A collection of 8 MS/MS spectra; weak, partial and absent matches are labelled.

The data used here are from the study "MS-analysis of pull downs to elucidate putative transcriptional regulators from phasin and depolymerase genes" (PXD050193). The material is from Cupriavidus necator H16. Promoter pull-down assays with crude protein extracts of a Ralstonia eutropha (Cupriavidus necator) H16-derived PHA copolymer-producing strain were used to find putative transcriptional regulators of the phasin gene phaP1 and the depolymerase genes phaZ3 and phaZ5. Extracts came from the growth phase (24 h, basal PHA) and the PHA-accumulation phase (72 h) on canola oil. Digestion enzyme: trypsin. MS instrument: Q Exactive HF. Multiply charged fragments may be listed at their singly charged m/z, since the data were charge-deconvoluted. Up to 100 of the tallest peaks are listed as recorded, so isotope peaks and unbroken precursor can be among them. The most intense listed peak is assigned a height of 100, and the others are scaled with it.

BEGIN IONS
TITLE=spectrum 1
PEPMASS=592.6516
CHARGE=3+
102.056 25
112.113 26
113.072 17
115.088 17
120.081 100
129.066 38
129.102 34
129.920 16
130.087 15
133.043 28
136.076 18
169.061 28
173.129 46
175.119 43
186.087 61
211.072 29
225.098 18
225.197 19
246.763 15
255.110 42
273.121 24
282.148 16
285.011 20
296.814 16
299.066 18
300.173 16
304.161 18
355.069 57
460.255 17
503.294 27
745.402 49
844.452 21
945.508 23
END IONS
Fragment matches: y1 at 175.12 | y4 at 503.29 | y6 at 745.40 | y7 at 844.45 | y8 at 945.51 | b2 at 186.09 | b3 at 273.12 | b2-NH3 at 169.06 | b3-H2O at 255.11 | immonium F at 120.08
Best hit: GQSLGGLAFTVNQSQLR
Estimated confidence: probable, 90%
Could also be: none in contention
Calculated monoisotopic mass: 1774.9326 Da

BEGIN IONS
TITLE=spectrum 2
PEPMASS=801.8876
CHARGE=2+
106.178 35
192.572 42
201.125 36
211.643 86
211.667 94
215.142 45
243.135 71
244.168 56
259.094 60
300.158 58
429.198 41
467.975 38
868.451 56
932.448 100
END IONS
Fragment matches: y2 at 244.17 | y8 at 932.45 | b3 at 300.16 | b4 at 429.20 | y8-CH4SO at 868.45
Best hit: ADLEEIGQVEQM[+15.9949]PK
Estimated confidence: probable, 90%
Could also be: none in contention
Calculated monoisotopic mass: 1601.7607 Da

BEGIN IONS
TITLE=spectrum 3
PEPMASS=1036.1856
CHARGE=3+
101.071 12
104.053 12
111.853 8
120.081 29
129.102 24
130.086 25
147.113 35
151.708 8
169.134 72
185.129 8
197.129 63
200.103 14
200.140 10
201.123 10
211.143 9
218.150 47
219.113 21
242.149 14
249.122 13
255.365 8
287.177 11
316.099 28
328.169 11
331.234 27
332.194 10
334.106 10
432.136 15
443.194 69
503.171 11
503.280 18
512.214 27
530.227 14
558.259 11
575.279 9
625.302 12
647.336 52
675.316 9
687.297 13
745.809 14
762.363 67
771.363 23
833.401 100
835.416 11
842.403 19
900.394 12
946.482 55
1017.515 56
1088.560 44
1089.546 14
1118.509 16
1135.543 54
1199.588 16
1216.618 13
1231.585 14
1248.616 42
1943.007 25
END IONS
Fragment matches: y1 at 147.11 | y2 at 218.15 | y3 at 331.23 | y5 at 503.28 | y7 at 647.34 | y8 at 762.36 | y9 at 833.40 | y10 at 946.48 | y11 at 1017.52 | y12 at 1088.56 | y13 at 1216.62 | b2 at 219.11 | b3 at 332.19 | b5 at 575.28 | b10 at 1135.54 | b11 at 1248.62 | y1-H2O at 129.10 | y1-NH3 at 130.09 | y2-H2O at 200.14 | y2-NH3 at 201.12 | y13-NH3 at 1199.59 | b5-NH3 at 558.26 | b10-NH3 at 1118.51 | b11-NH3 at 1231.59 | int PV-CO at 169.13 | int AI at 185.13 | int PV at 197.13 | int QA at 200.10 | int LP at 211.14 | int LQ at 242.15 | int PVM at 328.17 | int MDS at 334.11 | int PVMD at 443.19 | int PVMDS at 530.23 | immonium Q at 101.07 | immonium M at 104.05 | immonium F at 120.08
Best hit: FAIENFADNLLPVMDSLQAALADGSGDIAK
Estimated confidence: secure, 99%
Could also be: none in contention
Calculated monoisotopic mass: 3105.5329 Da

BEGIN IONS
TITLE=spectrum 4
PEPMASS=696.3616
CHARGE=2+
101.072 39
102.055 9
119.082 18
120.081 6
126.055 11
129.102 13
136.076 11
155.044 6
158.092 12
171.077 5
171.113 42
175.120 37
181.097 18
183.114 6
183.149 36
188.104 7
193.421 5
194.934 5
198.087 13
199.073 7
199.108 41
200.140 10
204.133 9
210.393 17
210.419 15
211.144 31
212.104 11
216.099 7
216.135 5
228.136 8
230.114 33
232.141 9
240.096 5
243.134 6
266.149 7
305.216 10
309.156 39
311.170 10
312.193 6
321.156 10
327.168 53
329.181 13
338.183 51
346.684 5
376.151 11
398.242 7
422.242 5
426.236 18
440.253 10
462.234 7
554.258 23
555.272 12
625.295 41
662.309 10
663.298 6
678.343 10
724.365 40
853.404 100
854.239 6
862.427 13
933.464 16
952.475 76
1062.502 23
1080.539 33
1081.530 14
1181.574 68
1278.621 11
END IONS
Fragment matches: y1 at 175.12 | y2 at 338.18 | y4 at 554.26 | y5 at 625.30 | y6 at 724.37 | y7 at 853.40 | y8 at 952.48 | y9 at 1080.54 | y10 at 1181.57 | y11 at 1278.62 | b2 at 211.14 | b3 at 312.19 | b4 at 440.25 | y1-NH3 at 158.09 | y2-NH3 at 321.16 | b4-H2O at 422.24 | a2 at 183.15 | int VA at 171.11 | int PT-H2O at 181.10 | int PT at 199.11 | int QV-CO at 200.14 | int TQ-H2O at 212.10 | int QV at 228.14 | int TQ at 230.11 | int PTQ-H2O at 309.16 | int TQV-H2O at 311.17 | int PTQ at 327.17 | int TQV at 329.18 | int PTQV at 426.24 | immonium Q at 101.07 | immonium E at 102.06 | immonium Y at 136.08
Best hit: IPTQVEVASEYR
Estimated confidence: secure, 99%
Could also be: none in contention
Calculated monoisotopic mass: 1390.7092 Da

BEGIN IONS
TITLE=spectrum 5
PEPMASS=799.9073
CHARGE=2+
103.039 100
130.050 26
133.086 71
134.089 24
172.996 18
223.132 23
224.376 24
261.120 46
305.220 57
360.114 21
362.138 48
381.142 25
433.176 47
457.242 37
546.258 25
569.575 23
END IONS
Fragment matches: y2 at 261.12 | y4 at 457.24 | b3 at 362.14 | b4 at 433.18 | b5 at 546.26 | y1-NH3 at 130.05
Best hit: DVM[+15.9949]ALLLDPASPVNQ
Estimated confidence: probable, 90%
Could also be: none in contention
Calculated monoisotopic mass: 1597.8022 Da

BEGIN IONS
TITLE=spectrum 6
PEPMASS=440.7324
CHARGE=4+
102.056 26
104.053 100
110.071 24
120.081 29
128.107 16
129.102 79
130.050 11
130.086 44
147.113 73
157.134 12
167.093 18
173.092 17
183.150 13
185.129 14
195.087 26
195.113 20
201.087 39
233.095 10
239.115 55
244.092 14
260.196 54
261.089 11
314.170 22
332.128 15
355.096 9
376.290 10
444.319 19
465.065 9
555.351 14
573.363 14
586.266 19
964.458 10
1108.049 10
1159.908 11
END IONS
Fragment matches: y1 at 147.11 | y2 at 260.20 | y4 at 444.32 | y5 at 573.36 | b2 at 239.12 | b5 at 586.27 | y1-H2O at 129.10 | y1-NH3 at 130.09 | y5-H2O at 555.35 | int AL-CO at 157.13 | int EA-CO at 173.09 | int AL at 185.13 | int EA at 201.09 | int ME-CO at 233.10 | int DQ at 244.09 | int ME at 261.09 | int EAL at 314.17 | int MEA at 332.13 | immonium E at 102.06 | immonium M at 104.05 | immonium H at 110.07
Best hit: THSM[+15.9949]LKDQVMEALLK
Estimated confidence: favoured, 80%
Could also be: THSMLKDQVM[+15.9949]EALLK [outside chance, 10%]
The peaks do not settle the modification site.

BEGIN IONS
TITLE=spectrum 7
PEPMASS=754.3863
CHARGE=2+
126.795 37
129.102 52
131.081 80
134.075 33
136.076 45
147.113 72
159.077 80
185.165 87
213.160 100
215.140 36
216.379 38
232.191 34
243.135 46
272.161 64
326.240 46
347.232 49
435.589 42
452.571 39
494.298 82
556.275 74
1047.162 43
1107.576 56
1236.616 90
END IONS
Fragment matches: y1 at 147.11 | y3 at 347.23 | y4 at 494.30 | y10 at 1107.58 | y11 at 1236.62 | b2 at 159.08 | b3 at 272.16 | y1-H2O at 129.10 | a2 at 131.08 | int IE-CO at 215.14 | int IE at 243.14
Best hit: SAIEGGEQEIFSIK
Estimated confidence: probable, 90%
Could also be: none in contention
Calculated monoisotopic mass: 1506.7566 Da

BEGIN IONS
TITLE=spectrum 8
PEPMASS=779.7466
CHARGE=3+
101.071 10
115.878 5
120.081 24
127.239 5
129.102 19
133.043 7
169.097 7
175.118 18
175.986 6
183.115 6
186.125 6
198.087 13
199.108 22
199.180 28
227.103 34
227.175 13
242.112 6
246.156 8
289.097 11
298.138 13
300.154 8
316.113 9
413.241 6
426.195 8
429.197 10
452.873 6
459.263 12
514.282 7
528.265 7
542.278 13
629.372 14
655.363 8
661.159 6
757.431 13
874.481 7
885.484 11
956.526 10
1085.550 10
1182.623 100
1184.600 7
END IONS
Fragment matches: y1 at 175.12 | y2 at 246.16 | y4 at 459.26 | y6 at 629.37 | y7 at 757.43 | y8 at 885.48 | y9 at 956.53 | y11 at 1182.62 | b2 at 227.18 | b5 at 542.28 | b6 at 655.36 | a2 at 199.18 | a5 at 514.28 | int PE-CO at 199.11 | int PE at 227.10 | int GC[+57.0215]A at 289.10 | int PEA at 298.14 | int DAI at 300.15 | int EDA at 316.11 | int PEAQ at 426.20 | int IEDA at 429.20 | immonium Q at 101.07 | immonium C(cam) at 133.04
Best hit: LIEDAIVGC[+57.0215]AIPEAQQGLNVAR
Estimated confidence: secure, 99%
Could also be: none in contention
Calculated monoisotopic mass: 2336.2158 Da